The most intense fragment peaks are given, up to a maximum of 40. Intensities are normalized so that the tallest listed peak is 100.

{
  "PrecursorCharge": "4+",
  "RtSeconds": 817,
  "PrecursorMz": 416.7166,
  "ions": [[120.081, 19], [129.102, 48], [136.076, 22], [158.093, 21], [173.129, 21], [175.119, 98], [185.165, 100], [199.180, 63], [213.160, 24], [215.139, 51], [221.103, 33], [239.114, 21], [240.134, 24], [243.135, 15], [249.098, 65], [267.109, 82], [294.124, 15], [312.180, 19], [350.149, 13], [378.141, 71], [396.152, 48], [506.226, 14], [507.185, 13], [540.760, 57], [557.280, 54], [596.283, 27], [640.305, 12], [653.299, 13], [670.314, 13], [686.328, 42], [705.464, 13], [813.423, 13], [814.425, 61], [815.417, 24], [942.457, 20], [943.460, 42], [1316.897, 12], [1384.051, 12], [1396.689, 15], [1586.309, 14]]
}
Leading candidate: VLLEEHEKETQH(ox)R
Posterior probability: 40%
Also possible: none found
Precursor neutral mass: 1662.837 Da
Matched peaks:
ion	m/z
y1	175.119
y4	557.280
y5	686.328
y6	814.425
y7	943.460
y8++	540.760
b2	213.160
y1-NH3	158.093
y9-H2O++	596.283
a2	185.165
internal EEH-H2O	378.141
internal EEH	396.152

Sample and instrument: Protease for the digest: trypsin. Precursors were fragmented using HCD.